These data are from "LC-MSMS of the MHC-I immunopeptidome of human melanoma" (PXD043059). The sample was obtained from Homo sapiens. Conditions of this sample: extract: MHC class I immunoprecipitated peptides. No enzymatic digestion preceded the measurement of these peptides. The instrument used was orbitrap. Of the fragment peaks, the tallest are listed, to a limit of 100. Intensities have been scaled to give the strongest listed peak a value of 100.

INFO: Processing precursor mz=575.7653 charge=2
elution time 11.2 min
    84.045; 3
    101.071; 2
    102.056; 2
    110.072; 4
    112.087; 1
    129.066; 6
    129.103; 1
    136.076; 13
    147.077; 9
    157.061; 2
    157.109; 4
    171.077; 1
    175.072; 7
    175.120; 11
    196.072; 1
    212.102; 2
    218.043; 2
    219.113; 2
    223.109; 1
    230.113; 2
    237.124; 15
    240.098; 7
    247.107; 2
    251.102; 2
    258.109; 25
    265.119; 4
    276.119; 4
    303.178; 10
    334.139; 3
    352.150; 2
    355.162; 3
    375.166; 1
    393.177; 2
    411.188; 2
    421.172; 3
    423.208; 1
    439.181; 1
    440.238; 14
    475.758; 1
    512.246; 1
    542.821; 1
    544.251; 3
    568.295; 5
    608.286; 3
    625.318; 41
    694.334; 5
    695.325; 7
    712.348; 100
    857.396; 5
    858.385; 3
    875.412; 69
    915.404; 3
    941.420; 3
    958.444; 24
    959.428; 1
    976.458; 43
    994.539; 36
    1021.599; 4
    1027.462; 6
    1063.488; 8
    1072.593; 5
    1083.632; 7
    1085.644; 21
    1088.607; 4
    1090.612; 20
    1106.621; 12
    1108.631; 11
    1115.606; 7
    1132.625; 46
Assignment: SSTYSGQHQR
How sure: 0.99
Close rivals: none in contention
Formula: C46H71N17O18
Matched intensity: 67%
Bonds covered: 9 of 9
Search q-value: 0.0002
Protein: Integrator complex subunit 5 (INTS5, Q6P9B9)
Order not shown by the fragments: none
Ions assigned:
84.05	Imm-Q-NH3
101.07	Imm-Q
110.07	Imm-H
112.09	Imm-R-NH3
136.08	Imm-Y
147.08	a2
157.06	b2-H2O
157.11	y1-H2O
175.07	b2
175.12	y1
223.11	int YS-CO
237.12	int TY-CO
247.11	int TY-H2O
251.10	int YS
258.11	b3-H2O
265.12	int TY
276.12	b3
303.18	y2
334.14	int STY-H2O
352.15	int STY
411.19	a4
421.17	b4-H2O
423.21	y3-NH3
439.18	b4
440.24	y3
568.30	y4
608.29	y5-NH3
625.32	y5
694.33	y6-H2O
695.33	y6-NH3
712.35	y6
857.40	y7-H2O
858.39	y7-NH3
875.41	y7
958.44	y8-H2O
959.43	y8-NH3
976.46	y8
1063.49	y9